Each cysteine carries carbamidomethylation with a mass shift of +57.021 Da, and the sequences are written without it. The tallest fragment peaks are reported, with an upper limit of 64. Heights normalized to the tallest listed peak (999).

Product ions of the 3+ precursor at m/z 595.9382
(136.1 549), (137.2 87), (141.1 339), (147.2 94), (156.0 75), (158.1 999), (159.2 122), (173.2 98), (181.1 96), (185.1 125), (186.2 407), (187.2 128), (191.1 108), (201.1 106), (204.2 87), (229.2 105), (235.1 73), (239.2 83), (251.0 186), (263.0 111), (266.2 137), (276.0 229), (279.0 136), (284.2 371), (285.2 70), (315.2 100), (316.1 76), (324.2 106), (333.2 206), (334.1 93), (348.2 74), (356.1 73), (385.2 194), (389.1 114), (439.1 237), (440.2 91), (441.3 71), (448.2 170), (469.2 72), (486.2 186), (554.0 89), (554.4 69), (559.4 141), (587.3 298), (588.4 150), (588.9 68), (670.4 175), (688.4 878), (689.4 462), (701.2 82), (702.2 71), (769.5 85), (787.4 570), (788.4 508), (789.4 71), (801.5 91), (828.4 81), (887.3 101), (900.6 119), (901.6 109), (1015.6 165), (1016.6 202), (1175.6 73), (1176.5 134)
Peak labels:
y1: 147.2
y2: 284.2
y3: 385.2
y4: 486.2
y5: 587.3
y6: 688.4
y7: 787.4
y8: 900.6
y9: 1015.6
y10: 1175.6
b2: 186.2
b3: 333.2
b4: 448.2
b12^2: 701.2
y2-H2O: 266.2
y4-NH3: 469.2
y7-H2O: 769.5
b3-H2O: 315.2
a2: 158.1
immonium Y: 136.1
y6 isotope: 689.4
Candidate peptides: {"NAFDYCDIVTTTTHK": "almost certain"}
Modifications: only the fixed ones; Share of listed intensity explained: 54%; Bond coverage: 13 of 14; Taxon: Prymnesium parvum

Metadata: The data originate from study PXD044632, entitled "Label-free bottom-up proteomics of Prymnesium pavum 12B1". organism=Prymnesium parvum. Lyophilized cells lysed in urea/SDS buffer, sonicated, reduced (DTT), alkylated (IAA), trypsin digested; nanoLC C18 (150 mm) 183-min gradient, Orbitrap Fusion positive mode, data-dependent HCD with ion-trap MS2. The sample: strain: 12B1; material: lyophilized cell pellet; extract: tryptic peptides (urea/SDS lysate). The digesting enzyme was trypsin. Instrument: Orbitrap Fusion (fragmentation by HCD). The fragment scans are low resolution (about ±0.5 m/z).